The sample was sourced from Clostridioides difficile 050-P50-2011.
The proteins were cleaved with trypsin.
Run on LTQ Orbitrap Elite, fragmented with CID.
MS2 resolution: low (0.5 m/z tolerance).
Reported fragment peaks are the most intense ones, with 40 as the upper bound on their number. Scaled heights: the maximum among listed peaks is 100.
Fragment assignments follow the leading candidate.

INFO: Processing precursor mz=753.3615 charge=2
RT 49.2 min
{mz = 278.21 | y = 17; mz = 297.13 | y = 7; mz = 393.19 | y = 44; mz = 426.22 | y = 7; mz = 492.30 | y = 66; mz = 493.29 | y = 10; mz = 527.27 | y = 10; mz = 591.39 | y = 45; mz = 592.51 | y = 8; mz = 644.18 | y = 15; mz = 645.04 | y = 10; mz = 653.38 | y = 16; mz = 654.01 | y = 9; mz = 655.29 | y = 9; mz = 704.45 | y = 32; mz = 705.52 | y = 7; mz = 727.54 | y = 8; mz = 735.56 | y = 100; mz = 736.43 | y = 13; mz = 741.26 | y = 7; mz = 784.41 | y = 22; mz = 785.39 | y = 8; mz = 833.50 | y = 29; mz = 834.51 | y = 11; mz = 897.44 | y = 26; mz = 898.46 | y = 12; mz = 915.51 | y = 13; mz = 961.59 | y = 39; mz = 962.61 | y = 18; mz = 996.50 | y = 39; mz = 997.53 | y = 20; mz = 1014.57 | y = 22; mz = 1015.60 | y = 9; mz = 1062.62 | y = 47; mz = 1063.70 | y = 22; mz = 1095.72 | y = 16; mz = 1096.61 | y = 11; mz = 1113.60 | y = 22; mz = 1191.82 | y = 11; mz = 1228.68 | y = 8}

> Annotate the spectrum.
y2+ at 278.21; y3+ at 393.19; y4+ at 492.30; y5+ at 591.39; y6+ at 704.45; y7+ at 833.50; y8+ at 961.59; y9+ at 1062.62; y10+ at 1191.82; y11++ at 653.38; b8+ at 915.51; b9+ at 1014.57; b10+ at 1113.60; b11+ at 1228.68; b3-H2O+ at 297.13; b4-H2O+ at 426.22; b5-H2O+ at 527.27; b6-H2O+ at 655.29; b7-H2O+ at 784.41; b8-H2O+ at 897.44; b9-H2O+ at 996.50; y4+ 13C at 493.29; y5+ 13C at 592.51; y6+ 13C at 705.52; y7+ 13C at 834.51; y8+ 13C at 962.61; b9+ 13C at 1015.60; y9+ 13C at 1063.70

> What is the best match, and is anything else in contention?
{"EANETQELVVDMK": "99%"}

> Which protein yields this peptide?
D-proline reductase (Dithiol) proprotein PrdA (prdA, A0A9P3YR60), residues 209 to 221.

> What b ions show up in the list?
b8, b9, b10 and b11.

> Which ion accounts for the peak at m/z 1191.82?
m/z 1191.82: y10+, the last 10 residues (ETQELVVDMK), charge 1+.

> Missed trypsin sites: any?
Count: 0.